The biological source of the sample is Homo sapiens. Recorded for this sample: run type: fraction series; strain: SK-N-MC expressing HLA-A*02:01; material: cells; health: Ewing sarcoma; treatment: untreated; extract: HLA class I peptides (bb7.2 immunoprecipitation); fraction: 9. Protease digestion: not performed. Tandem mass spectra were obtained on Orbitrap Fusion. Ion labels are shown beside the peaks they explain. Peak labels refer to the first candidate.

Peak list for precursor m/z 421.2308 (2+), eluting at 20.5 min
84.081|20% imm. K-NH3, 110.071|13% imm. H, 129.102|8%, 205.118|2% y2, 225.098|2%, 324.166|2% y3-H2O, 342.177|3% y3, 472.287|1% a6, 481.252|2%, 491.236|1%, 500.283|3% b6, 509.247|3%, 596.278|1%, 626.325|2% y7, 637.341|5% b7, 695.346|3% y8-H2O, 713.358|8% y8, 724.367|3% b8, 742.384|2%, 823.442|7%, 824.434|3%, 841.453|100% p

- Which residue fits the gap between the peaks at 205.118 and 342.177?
  Observed 137.059, residue mass 137.059, matched to histidine (H).

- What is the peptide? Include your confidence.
  KSGGGLHSV (very high, 99%)

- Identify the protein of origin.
  Box C/D snoRNA protein 1 (ZNHIT6, Q9NWK9), residues 10 to 18.

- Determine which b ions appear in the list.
  b6, b7 and b8.

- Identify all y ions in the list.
  y2, y3, y7 and y8.